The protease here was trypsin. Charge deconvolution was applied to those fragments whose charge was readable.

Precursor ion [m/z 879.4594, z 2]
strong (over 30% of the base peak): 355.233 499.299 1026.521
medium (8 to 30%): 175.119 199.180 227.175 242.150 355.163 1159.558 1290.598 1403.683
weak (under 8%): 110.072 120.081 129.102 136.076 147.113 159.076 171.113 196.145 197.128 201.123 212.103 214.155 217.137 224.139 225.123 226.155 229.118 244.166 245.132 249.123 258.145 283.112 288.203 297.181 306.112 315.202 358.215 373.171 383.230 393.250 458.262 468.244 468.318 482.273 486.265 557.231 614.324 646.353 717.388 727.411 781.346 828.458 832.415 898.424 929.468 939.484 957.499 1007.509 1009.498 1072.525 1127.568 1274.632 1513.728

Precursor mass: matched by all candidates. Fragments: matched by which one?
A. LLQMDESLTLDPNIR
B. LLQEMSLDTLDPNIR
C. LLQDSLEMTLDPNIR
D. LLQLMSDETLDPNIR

The answer is D.

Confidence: near certain
Fragment ions: 175.119 = y1; 199.180 = a2; 201.123 = int LD-CO; 212.103 = int PN; 214.155 = int LQ-CO; 217.137 = int LM-CO; 227.175 = b2; 229.118 = int LD; 242.150 = int LQ; 245.132 = int LM; 288.203 = y2; 355.233 = b3; 468.318 = b4; 482.273 = y4-NH3; 499.299 = y4; 614.324 = y5; 727.411 = y6; 828.458 = y7; 939.484 = y8-H2O; 957.499 = y8; 1072.525 = y9; 1127.568 = b10-NH3; 1159.558 = y10; 1290.598 = y11; 1403.683 = y12; 1513.728 = y13-H2O